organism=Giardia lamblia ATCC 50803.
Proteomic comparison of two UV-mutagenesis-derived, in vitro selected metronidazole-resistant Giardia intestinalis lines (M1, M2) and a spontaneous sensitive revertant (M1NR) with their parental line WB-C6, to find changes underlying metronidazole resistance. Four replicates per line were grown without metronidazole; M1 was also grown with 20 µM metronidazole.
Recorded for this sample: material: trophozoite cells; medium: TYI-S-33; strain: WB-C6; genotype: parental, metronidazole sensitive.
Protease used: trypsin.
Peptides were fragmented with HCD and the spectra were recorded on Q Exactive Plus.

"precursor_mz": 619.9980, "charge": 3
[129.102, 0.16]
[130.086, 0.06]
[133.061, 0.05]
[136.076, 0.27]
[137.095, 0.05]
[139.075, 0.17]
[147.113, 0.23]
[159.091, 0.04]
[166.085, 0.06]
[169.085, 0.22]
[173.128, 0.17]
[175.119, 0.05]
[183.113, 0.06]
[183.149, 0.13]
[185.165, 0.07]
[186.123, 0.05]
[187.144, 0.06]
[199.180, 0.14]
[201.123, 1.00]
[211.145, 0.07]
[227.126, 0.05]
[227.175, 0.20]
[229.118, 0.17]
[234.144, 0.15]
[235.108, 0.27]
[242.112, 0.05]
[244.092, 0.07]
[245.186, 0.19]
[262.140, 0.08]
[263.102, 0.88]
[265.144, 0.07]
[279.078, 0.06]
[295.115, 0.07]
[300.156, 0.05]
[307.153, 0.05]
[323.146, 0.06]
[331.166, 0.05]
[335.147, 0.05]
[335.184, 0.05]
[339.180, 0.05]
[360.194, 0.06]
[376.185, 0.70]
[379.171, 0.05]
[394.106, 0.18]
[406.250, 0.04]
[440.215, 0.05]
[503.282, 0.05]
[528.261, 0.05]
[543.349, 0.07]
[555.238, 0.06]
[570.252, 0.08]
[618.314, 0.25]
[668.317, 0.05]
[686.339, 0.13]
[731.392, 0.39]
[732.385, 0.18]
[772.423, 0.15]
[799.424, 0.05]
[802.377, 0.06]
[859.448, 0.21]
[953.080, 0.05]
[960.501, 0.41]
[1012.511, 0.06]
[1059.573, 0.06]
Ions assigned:
| m/z | ion |
|---|---|
| 147.11 | y1 +K |
| 234.14 | y2 +S |
| 543.35 | y5 +PLV |
| 772.42 | y7 +DN |
| 859.45 | y8 +S |
| 960.50 | y9 +T |
| 1059.57 | y10 +V |
| 229.12 | b2 +DI |
| 528.26 | b5 +EGL |
| 686.34 | b7 +SA |
| 799.42 | b8 +L |
| 129.10 | y1-H2O |
| 130.09 | y1-NH3 |
| 668.32 | b7-H2O |
| 201.12 | a2 |
| 300.16 | internal IEG |
| 440.22 | internal DNPL |
Potential peptides:
  DIEGLSALVTSDNPLVSK (99%)
Error: -0.5 ppm
Intensity explained: 33%
Bond coverage: 10 of 17
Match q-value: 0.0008
Organism: Giardia intestinalis
Neutral mass: 1856.972 Da
Stretches of unproven order: D1-I2, E3-L5, S6-A7, D12-N13, P14-V16